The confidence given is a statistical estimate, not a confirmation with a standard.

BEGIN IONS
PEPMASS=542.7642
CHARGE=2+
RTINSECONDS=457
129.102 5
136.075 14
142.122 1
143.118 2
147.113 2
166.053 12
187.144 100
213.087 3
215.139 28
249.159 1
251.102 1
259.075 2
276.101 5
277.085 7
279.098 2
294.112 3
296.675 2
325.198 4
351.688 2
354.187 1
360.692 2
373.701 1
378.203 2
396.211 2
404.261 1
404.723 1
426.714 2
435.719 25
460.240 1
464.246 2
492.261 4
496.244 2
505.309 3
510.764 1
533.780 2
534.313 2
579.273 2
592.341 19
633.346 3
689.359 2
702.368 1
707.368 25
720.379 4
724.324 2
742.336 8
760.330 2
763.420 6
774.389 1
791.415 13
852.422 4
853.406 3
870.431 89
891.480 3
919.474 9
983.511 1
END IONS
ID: APRPPNSAQM(+15.99)
Confidence: 0.90
Close rivals: none
Theoretical neutral mass: 1083.5131 Da
Backbone bonds with an ion: 5 of 9
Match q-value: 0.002
Taxon: Homo sapiens
Observed mass: 1083.514 Da
Residues the ladder does not order: A1-R3, P4-N6
Assignments: 791.415 [b8] | 166.053 [y1] | 919.474 [b9] | 277.085 [y2-17] | 763.420 [a8] | 276.101 [y2-18] | 720.379 [b7] | 325.198 [b3] | 633.346 [b6] | 294.112 [y2] | 891.480 [a9] | 760.330 [y7] | 396.211 [b8(2+)] | 351.688 [b7-18(2+)] | 360.692 [b7(2+)] | 460.240 [b9(2+)] | 702.368 [b7-18] | 774.389 [b8-17] | 510.764 [parent-64(2+)]

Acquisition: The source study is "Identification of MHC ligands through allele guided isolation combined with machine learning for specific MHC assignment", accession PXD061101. Sample organism: Homo sapiens. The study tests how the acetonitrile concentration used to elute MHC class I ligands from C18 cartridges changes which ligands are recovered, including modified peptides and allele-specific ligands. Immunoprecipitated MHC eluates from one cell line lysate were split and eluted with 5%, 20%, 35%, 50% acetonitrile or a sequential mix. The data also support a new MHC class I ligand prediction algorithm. Conditions of this sample: strain: LP-1; material: cell line MHC class I immunopeptides; extract: 50% acetonitrile C18 elution. Sample preparation did not include digestion with a protease. MS instrument: Q Exactive | fragmentation: HCD.